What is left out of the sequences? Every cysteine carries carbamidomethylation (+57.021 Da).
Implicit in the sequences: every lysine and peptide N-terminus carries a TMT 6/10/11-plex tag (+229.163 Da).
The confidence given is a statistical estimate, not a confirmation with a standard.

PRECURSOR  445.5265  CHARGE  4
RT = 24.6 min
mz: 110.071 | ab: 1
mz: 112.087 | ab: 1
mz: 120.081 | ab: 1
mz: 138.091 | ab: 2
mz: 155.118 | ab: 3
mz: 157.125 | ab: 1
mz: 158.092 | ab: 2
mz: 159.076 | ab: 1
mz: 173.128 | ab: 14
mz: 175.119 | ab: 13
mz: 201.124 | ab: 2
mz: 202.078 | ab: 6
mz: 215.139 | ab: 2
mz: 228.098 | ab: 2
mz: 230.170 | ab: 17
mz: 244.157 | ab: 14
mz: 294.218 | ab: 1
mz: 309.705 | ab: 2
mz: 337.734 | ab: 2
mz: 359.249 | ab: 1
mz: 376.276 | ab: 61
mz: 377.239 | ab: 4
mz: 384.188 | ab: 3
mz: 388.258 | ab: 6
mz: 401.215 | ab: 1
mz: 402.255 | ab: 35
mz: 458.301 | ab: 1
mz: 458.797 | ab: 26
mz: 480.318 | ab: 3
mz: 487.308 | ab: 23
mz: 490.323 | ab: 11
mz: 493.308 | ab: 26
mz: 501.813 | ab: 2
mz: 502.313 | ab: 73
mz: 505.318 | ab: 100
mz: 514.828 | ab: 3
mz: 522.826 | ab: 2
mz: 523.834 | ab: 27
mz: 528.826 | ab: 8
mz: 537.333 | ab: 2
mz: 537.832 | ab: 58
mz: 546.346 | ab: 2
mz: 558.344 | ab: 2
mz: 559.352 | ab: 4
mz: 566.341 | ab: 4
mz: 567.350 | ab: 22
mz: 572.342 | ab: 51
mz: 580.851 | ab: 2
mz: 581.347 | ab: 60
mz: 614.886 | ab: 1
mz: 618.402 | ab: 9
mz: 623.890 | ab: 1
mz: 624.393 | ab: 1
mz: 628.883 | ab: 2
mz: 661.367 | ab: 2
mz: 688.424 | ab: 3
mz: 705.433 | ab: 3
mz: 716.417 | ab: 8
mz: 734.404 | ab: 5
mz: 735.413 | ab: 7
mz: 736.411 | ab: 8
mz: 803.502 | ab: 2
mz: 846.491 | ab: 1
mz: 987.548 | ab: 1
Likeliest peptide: KSELSASIEK (confident)
PTMs: only the fixed ones
Formula: C70[13C]12H142N15[15N]3O24
Theoretical neutral mass: 1778.0758 Da
Error: +0.6 ppm
Explained intensity: 77%
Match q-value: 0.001
Order not fixed by the main ion series: none
Peaks accounted for:
159.076 internal-SA
173.128 internal-LS-CO
201.124 internal-LS
230.170 intact tag
244.157 y2-H2O++
294.218 b1++
309.705 y3++
337.734 b2++
359.249 y1-NH3
376.276 y1
402.255 b3++
458.797 b4++
487.308 y2-H2O
493.308 b5-H2O++
502.313 b5++
505.318 y2
528.826 b6-H2O++
537.832 b6++
572.342 b7-H2O++
581.347 b7++
618.402 y3
628.883 b8-H2O++
705.433 y4
803.502 b3

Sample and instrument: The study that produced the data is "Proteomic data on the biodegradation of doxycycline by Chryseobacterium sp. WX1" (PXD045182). Organism: Chryseobacterium sp. P567. The sample: strain: WX1; material: cells; time: 24 h; medium: doxycycline degradation medium. Cleaved with trypsin. Instrument and fragmentation method: Orbitrap Exploris 480, HCD.